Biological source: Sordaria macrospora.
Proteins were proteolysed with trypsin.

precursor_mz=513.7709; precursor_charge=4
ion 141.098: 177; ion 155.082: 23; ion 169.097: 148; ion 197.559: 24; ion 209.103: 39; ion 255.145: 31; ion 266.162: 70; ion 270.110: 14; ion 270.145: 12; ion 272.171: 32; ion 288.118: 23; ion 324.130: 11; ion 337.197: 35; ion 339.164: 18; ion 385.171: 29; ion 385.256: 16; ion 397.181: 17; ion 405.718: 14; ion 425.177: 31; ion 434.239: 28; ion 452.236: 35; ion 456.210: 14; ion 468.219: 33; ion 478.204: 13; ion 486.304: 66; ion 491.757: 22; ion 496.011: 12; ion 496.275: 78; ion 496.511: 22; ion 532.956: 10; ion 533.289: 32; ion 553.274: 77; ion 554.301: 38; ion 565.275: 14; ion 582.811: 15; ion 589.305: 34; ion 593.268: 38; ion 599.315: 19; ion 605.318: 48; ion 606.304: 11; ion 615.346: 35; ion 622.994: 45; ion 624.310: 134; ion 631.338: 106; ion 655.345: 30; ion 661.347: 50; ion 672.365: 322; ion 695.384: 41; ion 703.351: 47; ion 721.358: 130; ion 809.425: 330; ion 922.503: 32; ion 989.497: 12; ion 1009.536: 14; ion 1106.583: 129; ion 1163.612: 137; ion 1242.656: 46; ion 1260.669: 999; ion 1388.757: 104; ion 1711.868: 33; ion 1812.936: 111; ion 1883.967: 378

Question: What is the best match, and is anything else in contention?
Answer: APATDAHKPGPSLHGETLPR
Probability correct: 99%

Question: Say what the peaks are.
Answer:
mz,ion
272.171,y2+
385.256,y3+
486.304,y4+
615.346,y5+
672.365,y6+
809.425,y7+
922.503,y8+
1009.536,y9+
1106.583,y10+
1163.612,y11+
1260.669,y12+
1388.757,y13+
532.956,y15+++
1711.868,y16+
1812.936,y17+
1883.967,y18+
496.011,y19++++
169.097,b2+
456.210,b5+
255.145,y2-NH3+
655.345,y6-NH3+
496.275,y9-H2O++
1242.656,y12-H2O+
155.082,PG internal
209.103,AH internal
266.162,HK internal
270.110,ATD-H2O internal
270.145,PAT internal
288.118,ATD internal
324.130,DAH internal
337.197,AHK internal
339.164,PGPS internal
385.171,PATD internal
425.177,TDAH internal
589.305,PGPSLH internal
593.268,PATDAH internal